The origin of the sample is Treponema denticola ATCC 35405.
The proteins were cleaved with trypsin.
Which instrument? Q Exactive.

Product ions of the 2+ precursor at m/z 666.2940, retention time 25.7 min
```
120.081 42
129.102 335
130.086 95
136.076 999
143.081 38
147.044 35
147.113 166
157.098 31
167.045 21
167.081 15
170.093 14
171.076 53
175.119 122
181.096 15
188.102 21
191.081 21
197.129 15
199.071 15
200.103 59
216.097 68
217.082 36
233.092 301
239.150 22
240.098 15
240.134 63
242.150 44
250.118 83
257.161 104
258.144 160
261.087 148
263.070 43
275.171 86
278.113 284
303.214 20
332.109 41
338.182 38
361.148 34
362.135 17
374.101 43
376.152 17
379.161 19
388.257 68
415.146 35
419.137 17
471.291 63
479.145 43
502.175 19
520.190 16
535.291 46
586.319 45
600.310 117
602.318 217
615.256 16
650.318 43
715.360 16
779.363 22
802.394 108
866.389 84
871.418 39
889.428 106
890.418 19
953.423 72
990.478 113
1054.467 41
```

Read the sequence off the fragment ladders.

The 2+ precursor ion, m/z 666.2940, has neutral mass 1330.573 Da.

y-ion series, C-terminus onward, starting at 19.018 (water plus a proton):
y1 147.113: +128.095 = K
y2 275.171: +128.058 = Q
y3 388.257: +113.086 = L/I
y4 535.291: +147.034 = M(+15.99)
y5 650.318: +115.027 = D
y6 779.363: +129.045 = E
y7 866.389: +87.026 = S
y8 953.423: +87.034 = S
y9 1054.467: +101.044 = T
From the last y ion to the intact peptide (MH+): 277.11 = a gap, perhaps N + Y

b ladder as read from the N-terminus, with a proton (1.007) as the base:
b2 278.113: +277.106 = a gap, perhaps N + Y
b3 379.161: +101.048 = T

Partial sequence: <gap 277.106>TSSEDM(+15.99)LQK. Mass does not tell L from I, so L stands for either.

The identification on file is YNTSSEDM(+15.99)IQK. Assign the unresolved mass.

277.106 Da is YN, whose residues add up to 277.106.
Total: 1330.571 Da calculated, 1330.573 Da from the precursor.

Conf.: 99%
Fragment annotation: y1-18 at 129.102, y1-17 at 130.086, imm(Y) at 136.076, y1 at 147.113, internal NT-28 at 188.102, internal SE-18 at 199.071, internal NT at 216.097, internal SE at 217.082, internal IQ at 242.150, a2 at 250.118, y2-18 at 257.161, y2-17 at 258.144, b2-17 at 261.087, internal DM(+15.99) at 263.070, y2 at 275.171, b2 at 278.113, internal SED at 332.109, b3-18 at 361.148, b3-17 at 362.135, internal DM(+15.99)I at 376.152, b3 at 379.161, y3 at 388.257, internal SSED at 419.137, y4-64 at 471.291, internal SEDM(+15.99) at 479.145, y4 at 535.291, y5-64 at 586.319, y5 at 650.318, y6-64 at 715.360, y6 at 779.363, y7-64 at 802.394, y7 at 866.389, y8-64 at 889.428, y8 at 953.423, y9-64 at 990.478, y9 at 1054.467